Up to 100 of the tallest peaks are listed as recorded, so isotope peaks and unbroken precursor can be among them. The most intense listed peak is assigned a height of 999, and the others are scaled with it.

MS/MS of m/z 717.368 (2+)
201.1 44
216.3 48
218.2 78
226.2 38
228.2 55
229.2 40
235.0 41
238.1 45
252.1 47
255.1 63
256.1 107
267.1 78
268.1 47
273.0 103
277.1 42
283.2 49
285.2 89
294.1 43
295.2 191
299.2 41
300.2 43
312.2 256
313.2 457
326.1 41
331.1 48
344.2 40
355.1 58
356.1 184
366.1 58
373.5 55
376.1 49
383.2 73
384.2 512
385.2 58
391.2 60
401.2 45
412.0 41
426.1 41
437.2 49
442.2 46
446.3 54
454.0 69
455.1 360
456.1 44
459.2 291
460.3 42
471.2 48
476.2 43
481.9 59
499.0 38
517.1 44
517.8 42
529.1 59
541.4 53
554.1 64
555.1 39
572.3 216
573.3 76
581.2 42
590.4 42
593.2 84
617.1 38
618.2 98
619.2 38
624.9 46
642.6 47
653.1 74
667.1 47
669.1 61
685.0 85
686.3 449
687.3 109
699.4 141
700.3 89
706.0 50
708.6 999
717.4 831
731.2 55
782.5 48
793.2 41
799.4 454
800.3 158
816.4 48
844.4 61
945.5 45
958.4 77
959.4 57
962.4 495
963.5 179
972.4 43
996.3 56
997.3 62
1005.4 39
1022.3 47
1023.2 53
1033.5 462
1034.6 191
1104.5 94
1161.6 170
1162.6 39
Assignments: b3-H2O (255.1), b3-NH3 (256.1), b3 (273.0), y2-H2O (294.1), y2-NH3 (295.2), y2 (312.2), b5-H2O (383.2), b5 (401.2), y3-NH3 (442.2), b6-NH3 (455.1), b6-NH3 M+1 (456.1), y3 (459.2), y3 M+1 (460.3), y4 (572.3), y4 M+1 (573.3), b7-H2O (617.1), b7-NH3 (618.2), b7-NH3 M+1 (619.2), y5 (686.3), y5 M+1 (687.3), p-H2O^2 (708.6), b8-NH3 (731.2), y6 (799.4), y6 M+1 (800.3), b9-H2O (844.4), y7-NH3 (945.5), b10-NH3 (958.4), b10-NH3 M+1 (959.4), y7 (962.4), y7 M+1 (963.5), y8 (1033.5), y8 M+1 (1034.6), y9 (1104.5), y10 (1161.6), y10 M+1 (1162.6)
What it could be: {"QGSGAAYLNIFHR": "99%"}
Modifications: none
Elemental formula: C64H96N20O18
Intensity explained: 54%
Bonds covered: 9 of 12
Source protein: Ribonucleoside-diphosphate reductase subunit alpha (nrdE, P50620)
Position in protein: 244-256
Species: Bacillus subtilis
Neutral mass: 1432.721 Da

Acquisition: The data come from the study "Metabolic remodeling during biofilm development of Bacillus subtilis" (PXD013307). The sample was sourced from Bacillus subtilis subsp. subtilis NCIB 3610 = ATCC 6051 = DSM 10. Recorded for this sample: strain: NCIB 3610; material: pellicle biofilm cells; time: 28 h. Digestion: trypsin. Fragmentation used: HCD. Fragment masses are of low resolution, good to about 0.5 m/z.